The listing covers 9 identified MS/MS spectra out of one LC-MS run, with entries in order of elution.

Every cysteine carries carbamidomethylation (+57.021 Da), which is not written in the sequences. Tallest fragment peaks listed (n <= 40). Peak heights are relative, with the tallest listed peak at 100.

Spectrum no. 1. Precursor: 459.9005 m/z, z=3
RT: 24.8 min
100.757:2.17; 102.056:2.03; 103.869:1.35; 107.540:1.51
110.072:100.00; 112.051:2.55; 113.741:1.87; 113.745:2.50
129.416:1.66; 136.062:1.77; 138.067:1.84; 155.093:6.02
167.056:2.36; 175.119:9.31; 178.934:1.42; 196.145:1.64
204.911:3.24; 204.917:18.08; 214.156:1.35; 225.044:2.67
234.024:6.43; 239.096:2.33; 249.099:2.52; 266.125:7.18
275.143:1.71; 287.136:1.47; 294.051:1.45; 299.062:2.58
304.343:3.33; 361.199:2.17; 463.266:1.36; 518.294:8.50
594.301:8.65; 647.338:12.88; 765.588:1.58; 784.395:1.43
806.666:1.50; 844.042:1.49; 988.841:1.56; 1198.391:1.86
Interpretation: HQLSGAHETIER
Confidence: 0.90
Formula: C57H92N20O20
Monoisotopic mass: 1376.6797 Da
Error: -0.0 ppm
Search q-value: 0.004
Peak annotations: 102.056: immonium E | 110.072: immonium H | 175.119: y1 | 249.099: b2-NH3 | 266.125: b2 | 287.136: y2-NH3 | 361.199: b3-H2O | 518.294: y4 | 594.301: b6 | 647.338: y5 | 784.395: y6

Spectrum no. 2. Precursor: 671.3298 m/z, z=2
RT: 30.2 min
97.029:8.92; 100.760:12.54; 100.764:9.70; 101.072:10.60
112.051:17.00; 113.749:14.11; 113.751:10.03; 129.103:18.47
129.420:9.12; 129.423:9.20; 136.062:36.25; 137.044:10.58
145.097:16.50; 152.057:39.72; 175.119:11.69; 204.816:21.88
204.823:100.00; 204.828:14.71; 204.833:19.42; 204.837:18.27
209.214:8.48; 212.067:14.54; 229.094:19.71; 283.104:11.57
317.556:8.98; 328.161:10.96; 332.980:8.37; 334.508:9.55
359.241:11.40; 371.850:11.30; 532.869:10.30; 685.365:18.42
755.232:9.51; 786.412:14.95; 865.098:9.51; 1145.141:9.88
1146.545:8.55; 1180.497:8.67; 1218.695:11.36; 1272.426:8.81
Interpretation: NNAQQTPNDLAR
Confidence: 0.90
Formula: C53H88N20O21
Monoisotopic mass: 1340.6433 Da
Error: +1.3 ppm
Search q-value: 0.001
Peak annotations: 101.072: immonium Q | 175.119: y1 | 212.067: b2-NH3 | 229.094: b2 | 283.104: b3-NH3 | 359.241: y3 | 685.365: y6 | 786.412: y7

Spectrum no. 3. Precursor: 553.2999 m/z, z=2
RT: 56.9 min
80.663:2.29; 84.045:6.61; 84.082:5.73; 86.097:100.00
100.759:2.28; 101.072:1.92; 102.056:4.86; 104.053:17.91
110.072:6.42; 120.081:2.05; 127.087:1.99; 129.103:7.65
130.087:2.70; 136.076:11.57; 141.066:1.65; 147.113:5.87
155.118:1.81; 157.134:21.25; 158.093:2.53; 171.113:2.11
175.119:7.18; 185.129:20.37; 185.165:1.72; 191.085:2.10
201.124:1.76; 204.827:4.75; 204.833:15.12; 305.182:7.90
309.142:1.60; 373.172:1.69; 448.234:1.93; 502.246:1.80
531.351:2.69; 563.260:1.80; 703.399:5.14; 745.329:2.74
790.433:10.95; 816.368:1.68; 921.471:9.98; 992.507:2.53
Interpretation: IAMSGDLISAK
Confidence: 0.99
Formula: C47H84N12O16S
Monoisotopic mass: 1104.5849 Da
Error: +0.3 ppm
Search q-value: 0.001
Peak annotations: 84.082: immonium K-NH3 | 86.097: immonium L/I | 104.053: immonium M | 129.103: y1-H2O | 130.087: y1-NH3 | 147.113: y1 | 157.134: a2 | 185.129: b2 | 201.124: y2-NH3 | 305.182: y3 | 373.172: int SGDL | 531.351: y5 | 703.399: y7 | 790.433: y8 | 921.471: y9 | 992.507: y10

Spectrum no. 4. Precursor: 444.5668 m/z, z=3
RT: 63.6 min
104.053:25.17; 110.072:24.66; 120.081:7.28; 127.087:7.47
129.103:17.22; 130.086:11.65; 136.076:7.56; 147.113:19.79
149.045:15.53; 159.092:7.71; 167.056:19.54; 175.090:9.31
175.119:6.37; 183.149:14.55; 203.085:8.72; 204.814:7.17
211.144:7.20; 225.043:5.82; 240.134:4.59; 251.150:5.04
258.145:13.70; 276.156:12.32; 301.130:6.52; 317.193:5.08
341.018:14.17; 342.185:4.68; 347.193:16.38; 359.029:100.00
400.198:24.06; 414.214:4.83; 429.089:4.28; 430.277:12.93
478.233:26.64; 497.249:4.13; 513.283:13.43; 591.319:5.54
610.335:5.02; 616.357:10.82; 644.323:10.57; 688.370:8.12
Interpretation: VYHLMPIMAEK
Confidence: 0.99
Formula: C61H98N14O15S2
Monoisotopic mass: 1330.6778 Da
Error: +0.6 ppm
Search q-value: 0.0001
Peak annotations: 104.053: immonium M | 110.072: immonium H | 129.103: y1-H2O | 130.086: y1-NH3 | 136.076: immonium Y | 147.113: y1 | 175.090: int MA-CO | 183.149: int PI-CO | 203.085: int MA | 211.144: int PI | 251.150: int HL | 258.145: y2-H2O | 276.156: y2 | 301.130: int YH | 342.185: int LMP | 347.193: y3 | 400.198: b3 | 414.214: int YHL | 478.233: y4 | 513.283: b4 | 591.319: y5 | 644.323: b5 | 688.370: y6

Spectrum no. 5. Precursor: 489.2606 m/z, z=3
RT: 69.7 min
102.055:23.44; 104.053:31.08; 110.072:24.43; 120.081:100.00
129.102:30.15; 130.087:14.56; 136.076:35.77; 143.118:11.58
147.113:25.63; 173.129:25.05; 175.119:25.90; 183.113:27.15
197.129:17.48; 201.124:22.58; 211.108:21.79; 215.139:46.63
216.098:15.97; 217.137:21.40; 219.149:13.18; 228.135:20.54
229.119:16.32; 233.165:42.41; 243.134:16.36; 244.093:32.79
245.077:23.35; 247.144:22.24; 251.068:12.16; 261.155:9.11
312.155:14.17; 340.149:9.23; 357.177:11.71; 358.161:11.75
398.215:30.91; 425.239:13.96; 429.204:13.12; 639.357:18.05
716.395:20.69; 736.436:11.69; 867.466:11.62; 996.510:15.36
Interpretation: LNEIEDLLQHNK
Confidence: 0.99
Formula: C63H104N18O22
Monoisotopic mass: 1464.7573 Da
Error: +1.8 ppm
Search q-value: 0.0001
Peak annotations: 102.055: immonium E | 110.072: immonium H | 129.102: y1-H2O | 130.087: y1-NH3 | 147.113: y1 | 211.108: b2-NH3 | 228.135: b2 | 261.155: y2 | 340.149: b3-NH3 | 357.177: b3 | 358.161: int IED | 398.215: y3 | 639.357: y5 | 867.466: y7 | 996.510: y8

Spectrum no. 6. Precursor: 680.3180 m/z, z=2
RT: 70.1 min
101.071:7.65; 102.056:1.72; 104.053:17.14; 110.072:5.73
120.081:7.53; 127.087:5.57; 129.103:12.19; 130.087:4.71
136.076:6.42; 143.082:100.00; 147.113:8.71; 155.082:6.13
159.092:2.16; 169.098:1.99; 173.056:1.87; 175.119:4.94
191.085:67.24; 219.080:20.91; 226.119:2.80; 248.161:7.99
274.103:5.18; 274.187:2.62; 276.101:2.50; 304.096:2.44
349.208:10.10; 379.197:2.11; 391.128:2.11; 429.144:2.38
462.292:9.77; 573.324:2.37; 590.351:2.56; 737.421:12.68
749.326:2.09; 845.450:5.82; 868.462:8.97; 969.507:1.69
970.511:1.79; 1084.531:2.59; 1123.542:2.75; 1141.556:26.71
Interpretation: SMGDTMFQLTTK
Confidence: 0.99
Formula: C57H94N14O20S2
Monoisotopic mass: 1358.6210 Da
Error: +0.3 ppm
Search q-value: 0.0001
Peak annotations: 101.071: immonium Q | 104.053: immonium M | 120.081: immonium F | 129.103: y1-H2O | 130.087: y1-NH3 | 147.113: y1 | 173.056: int GD | 191.085: a2 | 219.080: b2 | 248.161: y2 | 274.103: int GDT | 276.101: b3 | 304.096: int MGD | 349.208: y3 | 391.128: b4 | 462.292: y4 | 573.324: y5-NH3 | 590.351: y5 | 737.421: y6 | 868.462: y7 | 969.507: y8 | 970.511: y8+i | 1084.531: y9 | 1123.542: y10-H2O | 1141.556: y10

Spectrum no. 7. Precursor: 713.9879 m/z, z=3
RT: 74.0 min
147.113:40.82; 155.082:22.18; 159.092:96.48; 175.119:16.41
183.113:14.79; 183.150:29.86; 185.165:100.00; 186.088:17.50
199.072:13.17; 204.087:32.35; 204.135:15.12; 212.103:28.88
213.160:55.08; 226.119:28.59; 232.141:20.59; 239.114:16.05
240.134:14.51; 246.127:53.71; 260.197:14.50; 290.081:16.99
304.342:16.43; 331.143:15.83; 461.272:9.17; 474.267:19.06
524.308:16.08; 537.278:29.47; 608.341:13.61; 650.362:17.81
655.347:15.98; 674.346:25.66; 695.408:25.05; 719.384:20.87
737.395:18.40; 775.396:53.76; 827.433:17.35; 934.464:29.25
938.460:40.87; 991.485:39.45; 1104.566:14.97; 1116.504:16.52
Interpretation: VLETDDDNNWYTAELEGR
Confidence: 0.90
Formula: C91H134N24O36
Monoisotopic mass: 2138.9393 Da
Error: +1.2 ppm
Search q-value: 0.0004
Peak annotations: 159.092: immonium W | 175.119: y1 | 185.165: a2 | 213.160: b2 | 232.141: y2 | 474.267: y4 | 674.346: y6 | 775.396: y7 | 938.460: y8
Likely also present: LVEKPQPIMLGPNDFSNIK [z=3] - 147.113: y1 | 260.197: y2 | 461.272: y4 | 608.341: y5 | 695.408: b6 | 934.464: y8 | 991.485: y9 | 1104.566: y10

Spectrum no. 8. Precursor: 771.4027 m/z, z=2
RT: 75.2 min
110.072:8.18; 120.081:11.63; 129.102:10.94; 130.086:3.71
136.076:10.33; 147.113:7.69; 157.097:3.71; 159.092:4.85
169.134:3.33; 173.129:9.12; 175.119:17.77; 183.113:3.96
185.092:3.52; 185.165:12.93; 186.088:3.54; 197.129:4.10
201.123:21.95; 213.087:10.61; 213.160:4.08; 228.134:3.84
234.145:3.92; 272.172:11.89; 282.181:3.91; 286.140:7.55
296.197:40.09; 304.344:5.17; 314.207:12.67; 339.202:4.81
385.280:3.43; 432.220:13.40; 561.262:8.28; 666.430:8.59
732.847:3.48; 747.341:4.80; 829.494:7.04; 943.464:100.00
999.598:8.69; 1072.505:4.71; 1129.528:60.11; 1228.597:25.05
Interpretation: LSIVGEPVWEGAER
Confidence: 0.99
Formula: C69H108N18O22
Monoisotopic mass: 1540.7886 Da
Error: +1.5 ppm
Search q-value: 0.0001
Peak annotations: 129.102: int VG-CO | 157.097: int VG | 159.092: immonium W | 169.134: int PV-CO | 173.129: a2 | 175.119: y1 | 183.113: b2-H2O | 185.165: int IV-CO | 197.129: int PV | 201.123: b2 | 213.160: int IV | 286.140: int VGE | 296.197: b3-H2O | 314.207: b3 | 432.220: y4 | 561.262: y5 | 747.341: y6 | 943.464: y8 | 1072.505: y9 | 1129.528: y10 | 1228.597: y11

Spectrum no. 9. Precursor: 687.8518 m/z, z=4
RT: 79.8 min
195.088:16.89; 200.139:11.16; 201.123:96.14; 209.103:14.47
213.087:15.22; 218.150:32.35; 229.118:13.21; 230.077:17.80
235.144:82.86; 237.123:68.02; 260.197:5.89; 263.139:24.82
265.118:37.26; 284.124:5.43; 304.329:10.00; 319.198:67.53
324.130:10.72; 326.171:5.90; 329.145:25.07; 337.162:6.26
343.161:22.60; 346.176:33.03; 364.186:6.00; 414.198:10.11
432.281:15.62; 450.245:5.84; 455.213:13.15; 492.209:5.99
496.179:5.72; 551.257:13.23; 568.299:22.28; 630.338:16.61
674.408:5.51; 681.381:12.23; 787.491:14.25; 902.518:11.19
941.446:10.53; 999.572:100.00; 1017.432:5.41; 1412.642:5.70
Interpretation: VTYVNDLAHQLGDEGHPDIELITAK
Confidence: 0.90
Formula: C121H190N32O41
Monoisotopic mass: 2747.3766 Da
Error: +0.5 ppm
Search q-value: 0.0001
Peak annotations: 195.088: int GH | 200.139: y2-H2O | 201.123: b2 | 209.103: int AH | 213.087: int PD | 218.150: y2 | 229.118: int DL | 230.077: int ND | 235.144: int YV-CO | 237.123: int TY-CO | 263.139: int YV | 265.118: int TY | 319.198: y3 | 324.130: int EGH | 326.171: int PDI | 329.145: int VND | 337.162: int AHQ | 343.161: int NDL | 346.176: b3-H2O | 364.186: b3 | 414.198: int NDLA | 432.281: y4 | 450.245: int LAHQ | 455.213: int PDIE | 492.209: int YVND | 568.299: int PDIEL | 674.408: y6 | 681.381: int PDIELI | 787.491: y7 | 902.518: y8 | 999.572: y9

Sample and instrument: Digestion protease: trypsin. Mass spectrometer used: Q Exactive.